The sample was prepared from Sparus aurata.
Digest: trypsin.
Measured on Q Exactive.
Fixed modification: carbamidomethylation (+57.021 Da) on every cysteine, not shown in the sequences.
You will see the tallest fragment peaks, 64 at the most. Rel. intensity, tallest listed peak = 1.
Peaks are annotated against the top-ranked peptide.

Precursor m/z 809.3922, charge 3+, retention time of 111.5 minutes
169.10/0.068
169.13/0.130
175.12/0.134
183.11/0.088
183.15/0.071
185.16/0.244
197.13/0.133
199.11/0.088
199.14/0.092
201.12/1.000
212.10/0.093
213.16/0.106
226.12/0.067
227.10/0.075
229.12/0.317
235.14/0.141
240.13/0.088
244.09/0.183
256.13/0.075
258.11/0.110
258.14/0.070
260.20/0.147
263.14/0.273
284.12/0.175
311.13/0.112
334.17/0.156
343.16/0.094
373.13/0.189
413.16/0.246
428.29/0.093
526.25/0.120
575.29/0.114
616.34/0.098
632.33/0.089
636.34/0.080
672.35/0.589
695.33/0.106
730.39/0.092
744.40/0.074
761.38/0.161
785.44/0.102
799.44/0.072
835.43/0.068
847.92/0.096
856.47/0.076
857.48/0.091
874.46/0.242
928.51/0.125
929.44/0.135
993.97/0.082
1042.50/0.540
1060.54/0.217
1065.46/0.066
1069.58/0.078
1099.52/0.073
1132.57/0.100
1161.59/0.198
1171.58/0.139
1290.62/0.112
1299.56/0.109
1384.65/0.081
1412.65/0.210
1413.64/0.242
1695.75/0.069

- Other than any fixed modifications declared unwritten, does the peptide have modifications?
  No, there is none to report.

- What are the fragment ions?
  a2 201.12
b2 229.12
y2 260.20
internal PAD 284.12
b3 343.16
internal PADE 413.16
internal PADEI 526.25
y6 672.35
y17³⁺ 695.33
y7 785.44
y14²⁺ 847.92
y8 856.47
y15²⁺ 929.44
y16²⁺ 993.97
y17²⁺ 1042.50
y18²⁺ 1099.52

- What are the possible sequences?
  DLNPEYNERFEYALPADEIK
Assignment confidence: 99%